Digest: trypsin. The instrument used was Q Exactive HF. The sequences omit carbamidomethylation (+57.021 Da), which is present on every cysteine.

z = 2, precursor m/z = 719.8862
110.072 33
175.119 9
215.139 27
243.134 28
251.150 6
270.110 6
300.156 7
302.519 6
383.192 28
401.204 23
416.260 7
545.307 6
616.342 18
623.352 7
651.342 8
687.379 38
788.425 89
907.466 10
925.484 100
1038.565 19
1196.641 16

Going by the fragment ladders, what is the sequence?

For precursor m/z 719.8862 and charge 2+: neutral mass 1437.758 Da.

y ladder as read from the C-terminus, with water plus a proton (19.018) as the base:
y1 175.119: +156.101 = R
y3 416.260: +241.141 = a mass that would fit L/I + Q
y4 545.307: +129.047 = E
y5 616.342: +71.035 = A
y6 687.379: +71.037 = A
y7 788.425: +101.046 = T
y8 925.484: +137.059 = H
y9 1038.565: +113.081 = L/I
y11 1196.641: +158.076 = a mass that would fit A + S, or G + T
Last y -> MH+ (whole peptide): 242.12 = a mass that would fit E + L/I, or K + N

For the b series, read from the N-terminus and start from a proton (1.007):
b2 243.134: +242.127 = a mass that would fit E + L/I, or K + N
b3 300.156: +57.022 = G
b4 401.204: +101.048 = T
b6 651.342: +250.138 = a mass that would fit H + L/I

Sequence with mass gaps: [gap 242.127]GTLHTAAE[gap 241.141]R. L is written for L/I.

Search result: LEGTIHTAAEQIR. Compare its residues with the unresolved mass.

242.127: LE, 242.127 by calculation
241.141: QI, 241.143 by calculation
The whole peptide comes to 1437.758 Da, against 1437.758 measured.

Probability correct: 99%
Identified fragments: 175.119 y1; 416.260 y3; 545.307 y4; 616.342 y5; 687.379 y6; 788.425 y7; 925.484 y8; 1038.565 y9; 1196.641 y11; 243.134 b2; 300.156 b3; 401.204 b4; 651.342 b6; 907.466 y8-H2O; 383.192 b4-H2O; 215.139 a2; 623.352 a6; 251.150 int. IH; 110.072 imm H